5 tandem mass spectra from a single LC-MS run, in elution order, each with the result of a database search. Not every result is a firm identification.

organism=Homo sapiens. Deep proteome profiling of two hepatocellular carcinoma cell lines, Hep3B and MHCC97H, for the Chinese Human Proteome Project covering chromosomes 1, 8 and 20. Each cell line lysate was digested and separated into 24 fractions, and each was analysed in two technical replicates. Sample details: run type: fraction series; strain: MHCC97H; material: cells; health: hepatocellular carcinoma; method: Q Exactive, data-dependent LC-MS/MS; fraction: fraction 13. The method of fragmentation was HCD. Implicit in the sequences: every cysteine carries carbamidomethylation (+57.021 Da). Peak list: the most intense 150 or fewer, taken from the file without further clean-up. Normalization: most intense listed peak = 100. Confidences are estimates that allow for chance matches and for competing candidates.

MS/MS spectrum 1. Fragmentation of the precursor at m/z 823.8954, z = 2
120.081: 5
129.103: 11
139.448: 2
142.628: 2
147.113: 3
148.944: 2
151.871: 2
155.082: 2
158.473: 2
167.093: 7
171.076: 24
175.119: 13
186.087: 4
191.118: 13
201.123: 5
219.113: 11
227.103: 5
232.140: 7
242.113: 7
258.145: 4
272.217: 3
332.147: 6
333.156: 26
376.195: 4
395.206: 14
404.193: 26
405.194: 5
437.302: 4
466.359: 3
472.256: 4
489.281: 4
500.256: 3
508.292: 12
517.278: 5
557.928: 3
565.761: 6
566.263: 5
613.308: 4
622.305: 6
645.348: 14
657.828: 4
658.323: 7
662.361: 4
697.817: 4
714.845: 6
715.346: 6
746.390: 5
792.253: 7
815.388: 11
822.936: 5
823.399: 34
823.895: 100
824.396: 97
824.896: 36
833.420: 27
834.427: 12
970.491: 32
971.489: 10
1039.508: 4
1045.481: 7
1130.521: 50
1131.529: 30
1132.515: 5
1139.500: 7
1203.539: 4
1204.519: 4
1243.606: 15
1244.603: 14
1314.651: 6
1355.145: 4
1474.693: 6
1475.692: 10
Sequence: AFNALCHSTHLYGR (prob. 99%)
What each peak is: F immonium = 120.081, y1 = 175.119, int(NA) = 186.087, a2 = 191.118, b2 = 219.113, y2 = 232.140, b3 = 333.156, y3 = 395.206, b4 = 404.193, b4 M+1 = 405.194, a5 = 489.281, b5-17 = 500.256, y4 = 508.292, b5 = 517.278, y9(2+) = 565.761, y9(2+) M+1 = 566.263, y10-18(2+) = 613.308, y10(2+) = 622.305, y5 = 645.348, y11(2+) = 657.828, y12(2+) = 714.845, y12(2+) M+1 = 715.346, y6 = 746.390, precursor-17(2+) = 815.388, precursor(2+) = 823.895, precursor(2+) M+1 = 824.396, precursor(2+) M+2 = 824.896, y7 = 833.420, y7 M+1 = 834.427, y8 = 970.491, y8 M+1 = 971.489, y9 = 1130.521, y9 M+1 = 1131.529, b10 = 1139.500, y10 = 1243.606, y10 M+1 = 1244.603, y11 = 1314.651

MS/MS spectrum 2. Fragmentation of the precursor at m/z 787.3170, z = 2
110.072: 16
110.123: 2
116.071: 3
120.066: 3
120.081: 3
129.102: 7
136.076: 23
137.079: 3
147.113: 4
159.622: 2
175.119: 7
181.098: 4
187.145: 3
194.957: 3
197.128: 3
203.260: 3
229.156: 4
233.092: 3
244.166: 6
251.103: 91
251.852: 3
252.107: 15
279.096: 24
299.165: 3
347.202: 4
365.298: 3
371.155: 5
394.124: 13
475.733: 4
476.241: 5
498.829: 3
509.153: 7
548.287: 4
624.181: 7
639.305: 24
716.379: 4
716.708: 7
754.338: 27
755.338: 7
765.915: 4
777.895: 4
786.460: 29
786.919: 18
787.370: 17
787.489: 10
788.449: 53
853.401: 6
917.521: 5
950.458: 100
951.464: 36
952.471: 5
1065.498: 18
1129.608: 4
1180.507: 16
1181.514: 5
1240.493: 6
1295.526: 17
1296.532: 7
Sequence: DYDDDPVDYEATR (prob. 99%)
What each peak is: Y immonium = 136.076, Y immonium M+1 = 137.079, y1 = 175.119, int(PV) = 197.128, a2 = 251.103, a2 M+1 = 252.107, b2 = 279.096, y3 = 347.202, b3 = 394.124, y8(2+) = 475.733, y4 = 476.241, b4 = 509.153, b5 = 624.181, y5 = 639.305, y6 = 754.338, y6 M+1 = 755.338, y7 = 853.401, y8 = 950.458, y8 M+1 = 951.464, y8 M+2 = 952.471, y9 = 1065.498, y10 = 1180.507, y10 M+1 = 1181.514, y11 = 1295.526, y11 M+1 = 1296.532

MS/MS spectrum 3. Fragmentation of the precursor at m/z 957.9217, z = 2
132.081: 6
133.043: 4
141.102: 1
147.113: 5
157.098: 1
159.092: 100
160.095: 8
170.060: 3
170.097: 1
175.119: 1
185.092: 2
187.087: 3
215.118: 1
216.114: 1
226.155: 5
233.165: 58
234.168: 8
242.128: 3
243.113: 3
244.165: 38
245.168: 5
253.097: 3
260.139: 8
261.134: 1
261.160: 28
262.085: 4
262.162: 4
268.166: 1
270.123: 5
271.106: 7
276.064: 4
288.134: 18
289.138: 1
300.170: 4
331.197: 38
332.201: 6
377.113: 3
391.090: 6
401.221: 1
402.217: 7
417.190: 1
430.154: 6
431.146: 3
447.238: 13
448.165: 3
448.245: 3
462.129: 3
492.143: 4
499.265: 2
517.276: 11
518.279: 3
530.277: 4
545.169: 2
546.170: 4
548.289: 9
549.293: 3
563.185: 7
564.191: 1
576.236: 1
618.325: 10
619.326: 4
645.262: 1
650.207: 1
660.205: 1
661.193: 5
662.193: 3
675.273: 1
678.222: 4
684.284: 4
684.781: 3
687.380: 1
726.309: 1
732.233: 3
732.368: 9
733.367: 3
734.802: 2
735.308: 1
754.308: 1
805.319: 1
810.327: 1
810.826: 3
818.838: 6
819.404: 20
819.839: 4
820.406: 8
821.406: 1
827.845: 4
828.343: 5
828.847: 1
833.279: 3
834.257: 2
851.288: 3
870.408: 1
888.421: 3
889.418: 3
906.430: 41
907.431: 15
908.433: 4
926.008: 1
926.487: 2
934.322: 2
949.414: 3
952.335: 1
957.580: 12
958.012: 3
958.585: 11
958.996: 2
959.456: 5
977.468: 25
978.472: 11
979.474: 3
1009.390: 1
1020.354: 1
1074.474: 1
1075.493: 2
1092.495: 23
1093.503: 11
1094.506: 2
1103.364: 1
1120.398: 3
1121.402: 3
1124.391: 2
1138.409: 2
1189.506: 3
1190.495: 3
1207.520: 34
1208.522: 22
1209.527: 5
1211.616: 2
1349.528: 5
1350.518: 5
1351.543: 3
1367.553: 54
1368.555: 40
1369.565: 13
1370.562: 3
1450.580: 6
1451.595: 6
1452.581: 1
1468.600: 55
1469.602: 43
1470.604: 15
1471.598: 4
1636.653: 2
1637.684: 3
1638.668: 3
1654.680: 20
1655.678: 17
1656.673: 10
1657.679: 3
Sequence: FIWTCDDASSNTWSPK (prob. 99%)
What each peak is: C(cam) immonium = 133.043, y1 = 147.113, int(SP-28) = 157.098, W immonium = 159.092, W immonium M+1 = 160.095, int(SP) = 185.092, y2-18 = 226.155, a2 = 233.165, a2 M+1 = 234.168, y2 = 244.165, y2 M+1 = 245.168, int(WT-28) = 260.139, b2 = 261.160, int(TC) = 262.085, b2 M+1 = 262.162, int(WT-18) = 270.123, int(CD) = 276.064, int(WT) = 288.134, int(WT) M+1 = 289.138, int(IW) = 300.170, y3 = 331.197, y3 M+1 = 332.201, int(TCD) = 377.113, int(CDD) = 391.090, int(IWT) = 401.221, int(WTC-18) = 430.154, b3 = 447.238, int(WTC) = 448.165, b3 M+1 = 448.245, int(CDDA) = 462.129, y4-18 = 499.265, y4 = 517.276, y4 M+1 = 518.279, b4-18 = 530.277, b4 = 548.289, b4 M+1 = 549.293, y5 = 618.325, y5 M+1 = 619.326, y12-18(2+) = 675.273, y12(2+) = 684.284, y12(2+) M+1 = 684.781, y6 = 732.368, y6 M+1 = 733.367, y13(2+) = 734.802, y13(2+) M+1 = 735.308, y14-18(2+) = 818.838, y7 = 819.404, y7 M+1 = 820.406, y7 M+2 = 821.406, y14(2+) = 827.845, y14(2+) M+1 = 828.343, y14(2+) M+2 = 828.847, y8-18 = 888.421, y8-18 M+1 = 889.418, y8 = 906.430, y8 M+1 = 907.431, y8 M+2 = 908.433, precursor-17(2+) = 949.414, y9 = 977.468, y9 M+1 = 978.472, y9 M+2 = 979.474, y10 = 1092.495, y10 M+1 = 1093.503, y10 M+2 = 1094.506, y11-18 = 1189.506, y11-17 = 1190.495, y11 = 1207.520, y11 M+1 = 1208.522, y11 M+2 = 1209.527, y12-17 = 1350.518, y12 = 1367.553, y12 M+1 = 1368.555, y12 M+2 = 1369.565, y12 M+3 = 1370.562, y13-18 = 1450.580, y13-18 M+1 = 1451.595, y13 = 1468.600, y13 M+1 = 1469.602, y13 M+2 = 1470.604, y13 M+3 = 1471.598, y14 = 1654.680, y14 M+1 = 1655.678, y14 M+2 = 1656.673, y14 M+3 = 1657.679

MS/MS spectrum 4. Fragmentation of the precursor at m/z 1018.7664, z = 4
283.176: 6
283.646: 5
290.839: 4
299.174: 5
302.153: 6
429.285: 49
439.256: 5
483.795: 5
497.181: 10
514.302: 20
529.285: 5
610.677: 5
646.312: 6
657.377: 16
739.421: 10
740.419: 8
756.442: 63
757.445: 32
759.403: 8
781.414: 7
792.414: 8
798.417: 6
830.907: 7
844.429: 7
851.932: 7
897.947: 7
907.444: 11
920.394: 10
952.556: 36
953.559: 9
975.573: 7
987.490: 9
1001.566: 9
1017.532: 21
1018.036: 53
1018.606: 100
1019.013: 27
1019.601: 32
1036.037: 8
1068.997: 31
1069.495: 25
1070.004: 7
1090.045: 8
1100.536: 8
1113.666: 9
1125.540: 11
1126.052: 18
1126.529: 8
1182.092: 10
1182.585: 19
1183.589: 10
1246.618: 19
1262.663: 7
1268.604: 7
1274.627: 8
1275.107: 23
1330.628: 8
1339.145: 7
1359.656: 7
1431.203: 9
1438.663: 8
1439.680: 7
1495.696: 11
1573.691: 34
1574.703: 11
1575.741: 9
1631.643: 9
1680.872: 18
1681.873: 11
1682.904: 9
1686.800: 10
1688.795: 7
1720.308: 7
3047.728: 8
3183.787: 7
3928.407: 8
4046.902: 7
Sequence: KNPFGLVPVLENSQGQLIYESAITCEYLDEAYPGKK isolated at M+1 (prob. 75%); KNPFGLVPVLENSQGQ(+0.98)LIYESAITCEYLDEAYPGKK (prob. 10%); other (prob. 15%)
What each peak is, taking the likeliest candidate: int(PGK) = 283.176, int(GQL) = 299.174, int(PFG) = 302.153, y4 = 429.285, int(PVLE) = 439.256, int(PFGLV) = 514.302, b6 = 657.377, b7-17 = 739.421, b7-17 M+1 = 740.419, b7 = 756.442, b7 M+1 = 757.445, y7 = 792.414, y8 = 907.444, b9 = 952.556, b9 M+1 = 953.559, y18(2+) = 1068.997, y18(2+) M+1 = 1069.495, y18(2+) M+2 = 1070.004, y19(2+) = 1125.540, y20(2+) = 1182.092, y20(2+) M+1 = 1182.585, y22(2+) = 1274.627, y13 = 1573.691, y13 M+1 = 1574.703, y14 = 1686.800

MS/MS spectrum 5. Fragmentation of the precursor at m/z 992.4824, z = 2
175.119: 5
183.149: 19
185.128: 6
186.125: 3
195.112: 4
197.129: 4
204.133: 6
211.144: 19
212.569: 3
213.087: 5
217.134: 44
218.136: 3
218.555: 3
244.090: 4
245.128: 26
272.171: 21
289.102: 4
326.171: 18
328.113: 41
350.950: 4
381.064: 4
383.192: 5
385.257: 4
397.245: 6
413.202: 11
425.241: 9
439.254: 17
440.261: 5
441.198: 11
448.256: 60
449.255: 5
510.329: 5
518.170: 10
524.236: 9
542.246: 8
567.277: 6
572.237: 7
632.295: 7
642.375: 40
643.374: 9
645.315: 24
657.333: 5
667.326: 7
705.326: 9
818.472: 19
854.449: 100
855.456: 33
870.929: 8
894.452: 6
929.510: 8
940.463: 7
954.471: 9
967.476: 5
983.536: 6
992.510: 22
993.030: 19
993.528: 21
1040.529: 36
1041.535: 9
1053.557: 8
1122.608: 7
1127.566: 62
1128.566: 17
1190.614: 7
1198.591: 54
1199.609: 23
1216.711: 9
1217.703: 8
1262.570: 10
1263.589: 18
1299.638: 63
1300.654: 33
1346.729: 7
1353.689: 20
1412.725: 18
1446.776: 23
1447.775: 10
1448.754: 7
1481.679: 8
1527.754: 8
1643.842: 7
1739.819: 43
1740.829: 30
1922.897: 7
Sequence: PFPDDLTASWPDWALPR (prob. 98%)
What each peak is: y1 = 175.119, int(LP-28) = 183.149, int(AL) = 185.128, int(LP) = 211.144, int(PD) = 213.087, a2 = 217.134, a2 M+1 = 218.136, b2 = 245.128, y2 = 272.171, int(PDD) = 328.113, y3 = 385.257, int(PDDL) = 441.198, int(PDDLT) = 542.246, b5 = 572.237, y5 = 642.375, y5 M+1 = 643.374, y7 = 854.449, y7 M+1 = 855.456, y8 = 1040.529, y8 M+1 = 1041.535, y9 = 1127.566, y9 M+1 = 1128.566, y10 = 1198.591, y11 = 1299.638, y12 = 1412.725, y13 = 1527.754, y15 = 1739.819, y15 M+1 = 1740.829